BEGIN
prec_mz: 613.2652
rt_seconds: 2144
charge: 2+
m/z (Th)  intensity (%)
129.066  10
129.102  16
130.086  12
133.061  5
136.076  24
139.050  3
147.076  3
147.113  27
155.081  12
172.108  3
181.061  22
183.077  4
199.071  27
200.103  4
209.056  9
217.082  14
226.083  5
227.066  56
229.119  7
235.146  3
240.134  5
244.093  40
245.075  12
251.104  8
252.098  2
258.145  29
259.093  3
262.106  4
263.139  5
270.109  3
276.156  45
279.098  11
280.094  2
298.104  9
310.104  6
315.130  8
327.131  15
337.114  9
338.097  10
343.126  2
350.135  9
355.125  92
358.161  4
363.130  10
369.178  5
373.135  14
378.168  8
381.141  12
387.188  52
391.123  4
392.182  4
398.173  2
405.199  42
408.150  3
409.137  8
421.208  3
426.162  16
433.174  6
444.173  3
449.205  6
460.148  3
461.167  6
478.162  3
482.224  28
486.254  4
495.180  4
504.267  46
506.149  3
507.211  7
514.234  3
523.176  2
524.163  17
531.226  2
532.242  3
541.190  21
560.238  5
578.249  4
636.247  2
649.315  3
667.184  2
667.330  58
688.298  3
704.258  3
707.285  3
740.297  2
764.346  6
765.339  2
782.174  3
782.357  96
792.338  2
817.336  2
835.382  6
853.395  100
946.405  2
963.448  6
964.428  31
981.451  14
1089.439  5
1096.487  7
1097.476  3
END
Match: EDQADYVEEK (0.99)
Modified residues: none | Chemical formula: C51H76N12O23 | Matched intensity: 77% | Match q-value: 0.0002 | Neutral mass: 1224.516 Da
Peak annotations:
- 129.102: y1-18
- 130.086: y1-17
- 136.076: Y immonium
- 147.113: y1
- 172.108: internal QA-28
- 200.103: internal QA
- 217.082: a2
- 227.066: b2-18
- 229.119: internal VE
- 235.146: internal YV-28
- 244.093: internal DQ
- 245.075: b2
- 251.104: internal DY-28
- 258.145: y2-18
- 259.093: internal EE
- 263.139: internal YV
- 276.156: y2
- 279.098: internal DY
- 315.130: internal DQA
- 350.135: internal ADY
- 355.125: b3-18
- 358.161: internal VEE
- 373.135: b3
- 378.168: internal DYV
- 387.188: y3-18
- 392.182: internal YVE
- 405.199: y3
- 426.162: b4-18
- 444.173: b4
- 449.205: internal ADYV
- 482.224: y8-18^2+
- 486.254: y4-18
- 504.267: y4
- 507.211: internal DYVE
- 541.190: b5-18
- 649.315: y5-18
- 667.330: y5
- 704.258: b6-18
- 764.346: y6-18
- 782.357: y6
- 835.382: y7-18
- 853.395: y7
- 963.448: y8-18
- 964.428: y8-17
- 981.451: y8
- 1096.487: y9

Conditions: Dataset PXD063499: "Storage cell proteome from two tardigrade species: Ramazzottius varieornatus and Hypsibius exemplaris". The study's record names Ramazzottius varieornatus and Hypsibius exemplaris. Storage cells from 100 starved adults per replicate isolated in HBSS, filtered (35 µm), processed with iST kit (lysis, trypsin digestion); nanoLC C18 120 min gradient, Orbitrap Exploris 480 with FAIMS (CV -45/-60), DDA HCD. The digestion used trypsin. Run on Orbitrap Exploris 480, fragmented with HCD.